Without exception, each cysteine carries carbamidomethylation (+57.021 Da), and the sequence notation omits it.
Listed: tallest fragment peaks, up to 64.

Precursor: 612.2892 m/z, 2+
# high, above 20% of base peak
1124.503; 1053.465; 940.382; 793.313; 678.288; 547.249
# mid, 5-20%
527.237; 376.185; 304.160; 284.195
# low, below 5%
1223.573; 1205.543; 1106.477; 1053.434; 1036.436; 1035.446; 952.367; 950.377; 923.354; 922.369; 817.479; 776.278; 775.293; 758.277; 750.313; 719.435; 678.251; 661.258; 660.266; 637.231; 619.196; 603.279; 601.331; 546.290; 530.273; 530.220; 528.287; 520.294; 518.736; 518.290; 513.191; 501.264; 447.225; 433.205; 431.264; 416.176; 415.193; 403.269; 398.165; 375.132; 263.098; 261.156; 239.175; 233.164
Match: VALFDMNEER [very strong]
Modified residues: none | Elemental formula: C52H82N14O18S | Explained intensity: 89% | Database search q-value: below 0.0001 | Source protein: 3-hydroxyacyl CoA dehydrogenase (CCNA_00123, A0A0H3C4J0) | Residues: 33-42 | Observed mass: 1222.564 Da | Stretches of unproven order: E9-R10
What each peak is:
m/z 304.160: y2 +ER
m/z 433.205: y3 +E
m/z 547.249: y4 +N
m/z 678.288: y5 +M
m/z 793.313: y6 +D
m/z 940.382: y7 +F
m/z 1053.465: y8 +L
m/z 527.237: y8++
m/z 1124.503: y9 +A
m/z 284.195: b3 +VAL
m/z 431.264: b4 +F
m/z 546.290: b5 +D
m/z 415.193: y3-H2O
m/z 416.176: y3-NH3
m/z 530.220: y4-NH3
m/z 661.258: y5-NH3
m/z 922.369: y7-H2O
m/z 923.354: y7-NH3
m/z 1035.446: y8-H2O
m/z 1036.436: y8-NH3
m/z 528.287: b5-H2O
m/z 403.269: a4
m/z 603.279: precursor-H2O++
m/z 1223.573: precursor
m/z 375.132: int. MNE
m/z 376.185: int. LFD
m/z 447.225: int. ALFD

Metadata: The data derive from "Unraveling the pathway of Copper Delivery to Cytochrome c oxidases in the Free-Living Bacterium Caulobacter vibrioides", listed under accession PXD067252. Species: Caulobacter vibrioides NA1000. The sample: strain: NA1000; material: whole cells. The peptides come from proteins digested with trypsin. MS used: timsTOF Pro.